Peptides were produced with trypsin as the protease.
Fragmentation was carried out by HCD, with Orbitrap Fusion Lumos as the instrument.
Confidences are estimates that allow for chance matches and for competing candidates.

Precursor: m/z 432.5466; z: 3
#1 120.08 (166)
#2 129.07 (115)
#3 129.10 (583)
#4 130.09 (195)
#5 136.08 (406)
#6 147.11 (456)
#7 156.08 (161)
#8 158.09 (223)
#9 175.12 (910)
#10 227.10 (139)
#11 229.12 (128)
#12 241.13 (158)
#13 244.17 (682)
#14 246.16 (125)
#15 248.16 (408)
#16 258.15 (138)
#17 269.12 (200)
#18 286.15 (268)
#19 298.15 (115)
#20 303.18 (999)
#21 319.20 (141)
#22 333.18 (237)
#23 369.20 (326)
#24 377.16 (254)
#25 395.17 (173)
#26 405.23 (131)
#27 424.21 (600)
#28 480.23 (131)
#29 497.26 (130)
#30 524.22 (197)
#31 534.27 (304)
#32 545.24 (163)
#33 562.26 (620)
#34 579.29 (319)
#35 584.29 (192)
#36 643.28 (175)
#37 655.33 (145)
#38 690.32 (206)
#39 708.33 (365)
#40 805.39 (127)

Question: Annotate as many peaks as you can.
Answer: {"Imm-F": 120.08, "y1-17": 158.09, "y1": 175.12, "VAS internal": 258.15, "y3": 369.20, "b3-18": 377.16, "b3": 395.17, "y4-17": 480.23, "y4": 497.26, "b4-18": 524.22, "y5": 584.29, "y6": 655.33}

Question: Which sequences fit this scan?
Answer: EQHFVASQGHR
P(correct): 0.99
Other candidates: n/a